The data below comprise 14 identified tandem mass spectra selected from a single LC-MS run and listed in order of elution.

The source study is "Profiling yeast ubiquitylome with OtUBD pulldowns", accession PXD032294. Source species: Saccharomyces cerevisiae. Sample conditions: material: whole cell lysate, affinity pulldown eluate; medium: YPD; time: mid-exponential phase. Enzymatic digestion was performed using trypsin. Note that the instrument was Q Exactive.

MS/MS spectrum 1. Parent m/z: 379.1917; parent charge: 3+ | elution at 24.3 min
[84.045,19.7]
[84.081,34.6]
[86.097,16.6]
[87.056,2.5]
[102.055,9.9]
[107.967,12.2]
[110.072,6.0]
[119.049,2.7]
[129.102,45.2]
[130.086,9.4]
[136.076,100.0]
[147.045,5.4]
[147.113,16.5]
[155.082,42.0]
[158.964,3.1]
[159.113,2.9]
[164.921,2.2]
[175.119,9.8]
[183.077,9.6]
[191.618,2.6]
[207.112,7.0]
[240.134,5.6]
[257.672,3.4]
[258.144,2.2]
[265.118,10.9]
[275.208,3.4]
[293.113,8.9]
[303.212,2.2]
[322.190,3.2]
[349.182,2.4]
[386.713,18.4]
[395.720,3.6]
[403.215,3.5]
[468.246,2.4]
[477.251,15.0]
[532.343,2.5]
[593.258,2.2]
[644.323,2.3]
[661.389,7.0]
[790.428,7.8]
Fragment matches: a1 (84.045), imm K-NH3 (84.081), imm E (102.055), y1-H2O (129.102), y1-NH3 (130.086), imm Y (136.076), y1 (147.113), a2 (155.082), b2 (183.077), internal EK-H2O (240.134), y4-H2O++ (257.672), internal EK (258.144), internal YE-CO (265.118), y2 (275.208), internal YE (293.113), y5-H2O++ (322.190), y6-H2O++ (386.713), y6++ (395.720), y7-H2O++ (468.246), y7++ (477.251), y4 (532.343), y5 (661.389), y6 (790.428)
Rank 1: [Gln->pyro-Glu]-QAYEEEKKK
Probability correct: 99%
Monoisotopic mass: 1134.5557 Da; Backbone bonds with an ion: 6 of 8; Protein match: Vacuolar transporter chaperone complex subunit 2 (VTC2, P43585); Protein positions: 557-565; Residues the ladder does not order: Q1-A2, E6-K7

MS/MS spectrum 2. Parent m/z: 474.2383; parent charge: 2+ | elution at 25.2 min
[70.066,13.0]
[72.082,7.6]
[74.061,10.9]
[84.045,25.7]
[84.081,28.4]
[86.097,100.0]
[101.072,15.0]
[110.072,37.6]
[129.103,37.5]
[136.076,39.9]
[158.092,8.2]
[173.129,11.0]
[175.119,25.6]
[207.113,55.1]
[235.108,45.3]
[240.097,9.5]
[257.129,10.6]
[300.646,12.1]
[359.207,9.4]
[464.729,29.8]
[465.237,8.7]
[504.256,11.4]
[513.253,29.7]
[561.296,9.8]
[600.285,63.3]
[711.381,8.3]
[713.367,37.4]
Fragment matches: imm L/I (86.097), imm H (110.072), imm Y (136.076), y1-NH3 (158.092), y1 (175.119), a2 (207.113), b2 (235.108), y4++ (257.129), y5++ (300.646), precursor-H2O++ (465.237), y4 (513.253), y5 (600.285), y6 (713.367)
Rank 1: AYLSHSNR
Probability correct: 99%
Monoisotopic mass: 946.4621 Da; Backbone bonds with an ion: 4 of 7; Protein match: Cop9 signalosome complex subunit 12 (CSN12, P47130); Protein positions: 402-409; Residues the ladder does not order: A1-Y2, H5-N7

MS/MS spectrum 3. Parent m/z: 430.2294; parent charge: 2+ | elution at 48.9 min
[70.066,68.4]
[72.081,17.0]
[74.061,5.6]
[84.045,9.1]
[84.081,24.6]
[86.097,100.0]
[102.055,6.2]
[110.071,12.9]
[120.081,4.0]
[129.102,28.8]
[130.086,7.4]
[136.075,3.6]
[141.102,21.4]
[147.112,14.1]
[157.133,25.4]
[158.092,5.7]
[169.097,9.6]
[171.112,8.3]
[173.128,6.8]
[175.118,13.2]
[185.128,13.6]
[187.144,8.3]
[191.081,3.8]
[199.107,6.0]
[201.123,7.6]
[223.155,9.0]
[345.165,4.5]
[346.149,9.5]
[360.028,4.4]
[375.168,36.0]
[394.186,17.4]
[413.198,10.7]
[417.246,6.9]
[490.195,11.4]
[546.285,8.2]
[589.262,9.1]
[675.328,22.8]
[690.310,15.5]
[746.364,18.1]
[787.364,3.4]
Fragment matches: imm E-H2O (84.045), imm L/I (86.097), imm E (102.055), a2 (157.133), y1-NH3 (158.092), y1 (175.118), b2 (185.128), y3 (417.246), y4 (546.285), y5 (675.328), y6 (746.364)
Rank 1: LAEELER
Probability correct: 99%
Monoisotopic mass: 858.4447 Da; Backbone bonds with an ion: 5 of 6; Protein match: Nuclear protein STH1/NPS1 (STH1, P32597); Protein positions: 303-309; Residues the ladder does not order: L5-E6

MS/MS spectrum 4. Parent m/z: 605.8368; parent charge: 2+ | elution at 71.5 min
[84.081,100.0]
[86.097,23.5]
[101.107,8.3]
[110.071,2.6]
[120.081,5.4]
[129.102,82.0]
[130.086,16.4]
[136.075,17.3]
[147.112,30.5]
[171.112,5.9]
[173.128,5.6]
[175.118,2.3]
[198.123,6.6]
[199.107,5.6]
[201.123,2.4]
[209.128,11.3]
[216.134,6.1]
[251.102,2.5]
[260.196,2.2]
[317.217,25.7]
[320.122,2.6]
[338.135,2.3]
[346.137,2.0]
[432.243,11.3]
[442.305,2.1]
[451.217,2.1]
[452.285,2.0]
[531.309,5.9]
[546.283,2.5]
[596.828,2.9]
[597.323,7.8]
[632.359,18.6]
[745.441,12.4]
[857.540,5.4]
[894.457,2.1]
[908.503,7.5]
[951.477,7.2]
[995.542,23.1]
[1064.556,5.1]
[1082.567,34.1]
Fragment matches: imm K-NH3 (84.081), imm L/I (86.097), a1 (101.107), y1-H2O (129.102), y1-NH3 (130.086), imm Y (136.075), y1 (147.112), internal GI (171.112), internal TV-CO (173.128), b2-H2O (198.123), b2-NH3 (199.107), internal TV (201.123), b2 (216.134), internal SY (251.102), y2 (260.196), y3 (317.217), internal SSY-H2O (320.122), internal SSY (338.135), y4 (432.243), internal SSYI (451.217), y5 (531.309), precursor-H2O++ (596.828), precursor-NH3++ (597.323), y6 (632.359), y7 (745.441), b8 (894.457), y8 (908.503), b9 (951.477), y9 (995.542), b10 (1064.556), y10 (1082.567)
Rank 1: KSSYITVDGIK
Probability correct: 99%
Monoisotopic mass: 1209.6605 Da; Backbone bonds with an ion: 10 of 10; Protein match: High-affinity glutamine permease (GNP1, P48813); Protein positions: 122-132; Residues the ladder does not order: none

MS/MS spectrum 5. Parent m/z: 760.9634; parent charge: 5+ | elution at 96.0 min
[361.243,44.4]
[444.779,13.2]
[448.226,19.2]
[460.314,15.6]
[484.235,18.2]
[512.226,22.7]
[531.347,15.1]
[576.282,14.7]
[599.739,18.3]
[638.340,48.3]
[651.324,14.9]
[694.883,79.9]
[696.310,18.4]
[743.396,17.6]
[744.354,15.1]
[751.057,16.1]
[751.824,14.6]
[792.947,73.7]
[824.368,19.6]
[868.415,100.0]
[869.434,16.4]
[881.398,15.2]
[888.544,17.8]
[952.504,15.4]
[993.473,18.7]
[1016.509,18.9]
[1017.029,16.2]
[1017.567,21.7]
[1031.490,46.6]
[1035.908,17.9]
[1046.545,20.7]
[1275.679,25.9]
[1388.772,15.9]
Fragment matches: y3 (361.243), y8++ (444.779), b4-CH4SO (448.226), y4 (460.314), a4 (484.235), b4 (512.226), y5 (531.347), b11++ (599.739), y11++ (638.340), y12++ (694.883), b6 (696.310), y14++ (792.947), b7 (824.368), b8 (881.398), y8 (888.544), y17++ (952.504), y11 (1275.679), y12 (1388.772)
Rank 1: M[Oxidation]LNHPSQGSDDAQDEKQGDFPVIEEEKTQAVTLK
Probability correct: 90%
Monoisotopic mass: 3799.7847 Da; Backbone bonds with an ion: 13 of 33; Protein match: Peptide transporter PTR2 (PTR2, P32901); Protein positions: 1-34; Residues the ladder does not order: M1-H4, P5-S6, S9-D11, A12-Q17, G18-F20, P21-V22, K27-Q29, T32-K34

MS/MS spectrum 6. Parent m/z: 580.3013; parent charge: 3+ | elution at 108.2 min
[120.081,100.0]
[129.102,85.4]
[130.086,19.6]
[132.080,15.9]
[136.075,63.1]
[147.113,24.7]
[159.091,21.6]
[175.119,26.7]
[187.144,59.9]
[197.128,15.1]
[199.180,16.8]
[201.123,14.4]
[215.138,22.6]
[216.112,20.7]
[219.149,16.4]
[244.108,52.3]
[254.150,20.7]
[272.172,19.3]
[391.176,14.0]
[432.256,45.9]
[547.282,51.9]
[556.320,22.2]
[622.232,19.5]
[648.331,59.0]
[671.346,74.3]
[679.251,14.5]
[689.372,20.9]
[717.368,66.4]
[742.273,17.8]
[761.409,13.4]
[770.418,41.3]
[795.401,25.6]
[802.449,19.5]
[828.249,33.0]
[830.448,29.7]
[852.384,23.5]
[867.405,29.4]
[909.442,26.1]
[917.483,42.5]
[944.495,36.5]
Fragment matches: imm F (120.081), y1 (175.119), y4 (432.256), y5 (547.282), y6 (648.331), a7 (689.372), b7 (717.368), y7 (795.401), b8 (830.448), y8 (909.442), b9 (944.495)
Rank 1: AASRPSFINFTDASVR
Probability correct: 90%
Monoisotopic mass: 1737.8798 Da; Backbone bonds with an ion: 7 of 15; Protein match: Protein SKG3 (SKG3, Q06315); Protein positions: 149-164; Residues the ladder does not order: A1-F7, A13-V15

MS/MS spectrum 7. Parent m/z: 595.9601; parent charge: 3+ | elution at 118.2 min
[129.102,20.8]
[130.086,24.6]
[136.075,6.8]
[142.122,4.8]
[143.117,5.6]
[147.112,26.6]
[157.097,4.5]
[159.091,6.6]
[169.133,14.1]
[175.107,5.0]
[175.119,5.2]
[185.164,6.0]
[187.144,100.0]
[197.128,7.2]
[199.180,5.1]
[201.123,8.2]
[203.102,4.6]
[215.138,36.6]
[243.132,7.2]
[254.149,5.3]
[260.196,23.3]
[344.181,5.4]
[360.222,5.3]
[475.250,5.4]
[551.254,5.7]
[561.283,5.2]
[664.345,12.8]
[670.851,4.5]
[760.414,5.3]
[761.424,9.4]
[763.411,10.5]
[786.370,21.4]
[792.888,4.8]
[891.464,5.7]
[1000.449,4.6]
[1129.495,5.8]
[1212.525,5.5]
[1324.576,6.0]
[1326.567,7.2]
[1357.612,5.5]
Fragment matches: y1-H2O (129.102), y1-NH3 (130.086), y1 (147.112), a2 (175.107), b2 (203.102), y2 (260.196), y8++ (475.250)
Rank 1: TTEDFRSEFNAIDIK
Probability correct: 90%
Monoisotopic mass: 1784.8581 Da; Backbone bonds with an ion: 4 of 14; Protein match: Leucine aminopeptidase 2 (LAP2, Q10740); Protein positions: 529-543; Residues the ladder does not order: E3-S7, E8-D13

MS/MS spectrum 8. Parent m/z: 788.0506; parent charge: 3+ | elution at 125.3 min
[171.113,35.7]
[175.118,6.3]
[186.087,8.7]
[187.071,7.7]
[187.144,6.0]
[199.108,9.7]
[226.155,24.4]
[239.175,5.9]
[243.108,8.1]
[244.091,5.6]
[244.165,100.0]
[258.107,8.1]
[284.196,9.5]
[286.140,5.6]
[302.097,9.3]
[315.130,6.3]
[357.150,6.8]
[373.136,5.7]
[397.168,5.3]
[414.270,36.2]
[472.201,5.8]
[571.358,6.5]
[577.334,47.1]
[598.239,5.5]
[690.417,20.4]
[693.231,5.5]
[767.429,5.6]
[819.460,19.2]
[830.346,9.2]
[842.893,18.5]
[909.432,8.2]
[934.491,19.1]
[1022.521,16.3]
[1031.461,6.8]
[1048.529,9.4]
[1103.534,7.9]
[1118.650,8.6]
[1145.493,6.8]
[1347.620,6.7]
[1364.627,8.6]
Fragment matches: b2 (171.113), internal EG (187.071), internal PT (199.108), y2-H2O (226.155), internal EGG (244.091), y2 (244.165), b3 (284.196), internal PTS (286.140), y4 (414.270), internal NDEI (472.201), y5 (577.334), y6 (690.417), y7 (819.460), y8 (934.491), y20-NH3++ (1031.461), y9 (1048.529), y12 (1364.627)
Rank 1: GLLPTSEGGSVDSNNDEIYGLPK
Probability correct: 90%
Monoisotopic mass: 2361.1336 Da; Backbone bonds with an ion: 10 of 22; Protein match: Heme-responsive zinc finger transcription factor HAP1 (HAP1, P0CE41); Protein positions: 892-914; Residues the ladder does not order: G1-L2, P4-V11, D12-N14, G20-L21, P22-K23

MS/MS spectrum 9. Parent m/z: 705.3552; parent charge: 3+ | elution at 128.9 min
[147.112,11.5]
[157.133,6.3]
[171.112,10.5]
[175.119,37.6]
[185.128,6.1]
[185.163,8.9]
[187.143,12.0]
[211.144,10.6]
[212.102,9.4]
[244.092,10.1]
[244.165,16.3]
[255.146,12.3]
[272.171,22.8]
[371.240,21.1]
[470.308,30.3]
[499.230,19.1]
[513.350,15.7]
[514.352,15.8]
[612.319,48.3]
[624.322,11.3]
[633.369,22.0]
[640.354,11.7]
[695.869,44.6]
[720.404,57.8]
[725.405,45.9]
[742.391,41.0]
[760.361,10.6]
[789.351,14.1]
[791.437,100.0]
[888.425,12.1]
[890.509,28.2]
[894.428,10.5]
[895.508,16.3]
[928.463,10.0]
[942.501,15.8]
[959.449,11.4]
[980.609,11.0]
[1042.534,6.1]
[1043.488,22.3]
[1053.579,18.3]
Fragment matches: a2 (157.133), internal VA (171.112), y1 (175.119), b2 (185.128), y2-NH3 (255.146), y2 (272.171), y3 (371.240), y4 (470.308), y5 (633.369), y6 (720.404), b7 (760.361), y7 (791.437), y8 (890.509), b10-H2O (1043.488), y9 (1053.579)
Rank 1: IAQSQTMAETYVASYVVPR
Probability correct: 99%
Monoisotopic mass: 2113.0514 Da; Backbone bonds with an ion: 11 of 18; Protein match: Proteasome component ECM29 (ECM29, P38737); Protein positions: 773-791; Residues the ladder does not order: I1-A2, Q3-M7, A8-T10

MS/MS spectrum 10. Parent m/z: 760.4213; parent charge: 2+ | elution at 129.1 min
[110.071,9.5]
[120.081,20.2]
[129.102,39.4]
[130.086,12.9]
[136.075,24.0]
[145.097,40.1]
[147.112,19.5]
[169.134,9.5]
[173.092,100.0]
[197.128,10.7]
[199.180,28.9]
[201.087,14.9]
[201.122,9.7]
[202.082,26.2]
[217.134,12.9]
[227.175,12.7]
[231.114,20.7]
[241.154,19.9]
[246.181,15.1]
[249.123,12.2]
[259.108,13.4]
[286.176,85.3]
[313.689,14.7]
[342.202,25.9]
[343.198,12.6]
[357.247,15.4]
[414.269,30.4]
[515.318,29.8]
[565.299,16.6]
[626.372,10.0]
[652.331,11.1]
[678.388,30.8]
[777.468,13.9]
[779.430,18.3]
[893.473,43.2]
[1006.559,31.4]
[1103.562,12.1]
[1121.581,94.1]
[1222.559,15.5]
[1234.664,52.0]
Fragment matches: y1-H2O (129.102), y1-NH3 (130.086), imm Y (136.075), a2 (145.097), y1 (147.112), b2 (173.092), internal LI-CO (199.180), internal LI (227.175), b3 (286.176), internal LID (342.202), y3 (357.247), y4 (414.269), y5 (515.318), y6 (678.388), y7 (779.430), y8 (893.473), y9 (1006.559), y10-H2O (1103.562), y10 (1121.581), y11 (1234.664)
Rank 1: TALIDINTYTGPLK
Probability correct: 99%
Monoisotopic mass: 1518.8294 Da; Backbone bonds with an ion: 11 of 13; Protein match: Transcriptional regulatory protein DOT6 (DOT6, P40059); Protein positions: 126-139; Residues the ladder does not order: T1-A2, P12-L13

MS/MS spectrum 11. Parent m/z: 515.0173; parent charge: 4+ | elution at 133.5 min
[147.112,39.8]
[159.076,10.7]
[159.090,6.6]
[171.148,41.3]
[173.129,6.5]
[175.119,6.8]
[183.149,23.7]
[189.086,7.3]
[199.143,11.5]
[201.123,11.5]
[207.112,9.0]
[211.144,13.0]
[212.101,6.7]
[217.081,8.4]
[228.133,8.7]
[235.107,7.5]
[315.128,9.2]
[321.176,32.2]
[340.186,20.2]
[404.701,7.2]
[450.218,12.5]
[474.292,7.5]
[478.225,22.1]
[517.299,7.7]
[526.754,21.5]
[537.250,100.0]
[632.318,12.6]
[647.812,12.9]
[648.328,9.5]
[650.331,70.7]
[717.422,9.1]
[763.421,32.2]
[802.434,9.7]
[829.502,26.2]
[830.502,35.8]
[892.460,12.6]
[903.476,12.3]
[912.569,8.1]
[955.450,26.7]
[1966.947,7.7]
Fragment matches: y1 (147.112), internal IS-CO (173.129), internal PL-CO (183.149), internal SE-CO (189.086), internal IS (201.123), internal AY-CO (207.112), internal PL (211.144), internal SE (217.081), internal AY (235.107), y3 (321.176), internal PLE (340.186), y4 (450.218), b8++ (478.225), b9++ (526.754), y5 (537.250), y6-H2O (632.318), b11++ (647.812), y6 (650.331), y7 (763.421), y8 (892.460), b8 (955.450)
Rank 1: KKSDAYDFPLEIISESSK
Probability correct: 99%
Monoisotopic mass: 2056.0365 Da; Backbone bonds with an ion: 9 of 17; Protein match: COPII coat assembly protein SEC16 (SEC16, P48415); Protein positions: 627-644; Residues the ladder does not order: K1-F8

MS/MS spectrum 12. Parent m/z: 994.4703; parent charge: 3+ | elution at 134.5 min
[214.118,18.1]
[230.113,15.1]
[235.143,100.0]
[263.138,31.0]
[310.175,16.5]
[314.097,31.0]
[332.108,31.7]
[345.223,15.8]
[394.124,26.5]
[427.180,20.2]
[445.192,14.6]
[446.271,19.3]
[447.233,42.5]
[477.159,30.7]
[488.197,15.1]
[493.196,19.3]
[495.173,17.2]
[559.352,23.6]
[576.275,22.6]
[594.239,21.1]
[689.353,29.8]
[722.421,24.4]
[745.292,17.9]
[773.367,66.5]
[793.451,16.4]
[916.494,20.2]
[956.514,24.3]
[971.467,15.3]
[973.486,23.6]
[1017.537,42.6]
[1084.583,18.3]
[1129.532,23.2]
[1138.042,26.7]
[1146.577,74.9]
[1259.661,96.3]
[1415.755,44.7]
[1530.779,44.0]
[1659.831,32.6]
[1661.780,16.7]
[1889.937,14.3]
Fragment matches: internal TQ (230.113), a2 (235.143), b2 (263.138), y2 (310.175), internal DDT-H2O (314.097), internal DDT (332.108), internal YDD (394.124), internal DDTI (445.192), y3 (447.233), b4 (493.196), internal YDDT (495.173), y4 (576.275), b5 (594.239), y5 (689.353), y7 (916.494), y8 (1017.537), y9-NH3 (1129.532), y20++ (1138.042), y9 (1146.577), y10 (1259.661), y12 (1415.755), y13 (1530.779), y14 (1659.831)
Rank 1: VYDDTIGDVDTQEDGVIETNIIEHYK
Probability correct: 99%
Monoisotopic mass: 2980.3826 Da; Backbone bonds with an ion: 15 of 25; Protein match: High-affinity methionine permease (MUP1, P50276); Protein positions: 542-567; Residues the ladder does not order: V1-Y2, G7-Q12, G15-V16, N20-I21, Y25-K26

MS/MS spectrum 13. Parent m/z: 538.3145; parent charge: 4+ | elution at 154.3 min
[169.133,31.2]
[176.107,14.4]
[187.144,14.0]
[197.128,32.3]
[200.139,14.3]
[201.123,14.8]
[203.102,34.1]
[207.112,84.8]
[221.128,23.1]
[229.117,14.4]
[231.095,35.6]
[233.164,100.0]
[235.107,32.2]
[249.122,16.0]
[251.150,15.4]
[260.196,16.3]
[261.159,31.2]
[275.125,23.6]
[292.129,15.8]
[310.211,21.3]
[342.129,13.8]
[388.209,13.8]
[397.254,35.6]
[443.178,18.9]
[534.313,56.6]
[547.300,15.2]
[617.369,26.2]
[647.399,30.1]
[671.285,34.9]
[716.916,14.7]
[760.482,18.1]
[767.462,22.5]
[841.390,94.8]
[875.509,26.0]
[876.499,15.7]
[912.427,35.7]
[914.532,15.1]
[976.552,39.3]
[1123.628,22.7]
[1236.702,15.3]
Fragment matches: a2 (233.164), y2 (260.196), b2 (261.159), internal PVL (310.211), internal IHH (388.209), y3 (397.254), y4 (534.313), y5 (647.399), y12++ (716.916), y6 (760.482), y7 (875.509), b8 (914.532), y8 (976.552), y9 (1123.628), y10 (1236.702)
Rank 1: LFTEVKPVLFTDLIHHLK
Probability correct: 99%
Monoisotopic mass: 2149.2299 Da; Backbone bonds with an ion: 11 of 17; Protein match: DNA polymerase delta subunit 3 (POL32, P47110); Protein positions: 13-30; Residues the ladder does not order: L1-F2, T3-K6, P7-V8, L17-K18

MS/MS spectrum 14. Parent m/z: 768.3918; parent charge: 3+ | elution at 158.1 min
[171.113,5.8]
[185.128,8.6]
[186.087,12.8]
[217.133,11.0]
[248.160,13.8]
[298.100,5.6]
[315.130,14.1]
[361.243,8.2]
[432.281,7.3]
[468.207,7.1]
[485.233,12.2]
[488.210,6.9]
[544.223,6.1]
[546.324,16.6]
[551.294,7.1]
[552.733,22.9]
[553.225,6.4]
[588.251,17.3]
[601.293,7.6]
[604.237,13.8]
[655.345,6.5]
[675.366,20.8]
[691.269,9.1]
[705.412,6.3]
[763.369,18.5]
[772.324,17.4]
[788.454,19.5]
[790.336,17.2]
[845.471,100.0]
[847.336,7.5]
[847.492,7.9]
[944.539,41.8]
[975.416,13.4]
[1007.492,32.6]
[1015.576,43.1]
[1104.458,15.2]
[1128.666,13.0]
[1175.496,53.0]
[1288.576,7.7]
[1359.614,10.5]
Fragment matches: internal AV (171.113), internal AI (185.128), internal GQ (186.087), y2 (248.160), internal GQE (315.130), y3 (361.243), y4 (432.281), b9++ (488.210), b10-NH3++ (544.223), y5 (546.324), b10++ (552.733), b11++ (588.251), b5 (604.237), y6 (675.366), b6 (691.269), b7-H2O (772.324), y7 (788.454), b7 (790.336), y8 (845.471), y9 (944.539), b9 (975.416), y10 (1015.576), b10 (1104.458), y11 (1128.666), b11 (1175.496), b12 (1288.576), b13 (1359.614)
Rank 1: GFC[Methylthio]HLSVGQEAIAVGIENAITK
Probability correct: 99%
Monoisotopic mass: 2302.1450 Da; Backbone bonds with an ion: 15 of 21; Protein match: Pyruvate dehydrogenase E1 component subunit alpha, mitochondrial (PDA1, P16387); Protein positions: 109-130; Residues the ladder does not order: G1-L5, G8-Q9, T21-K22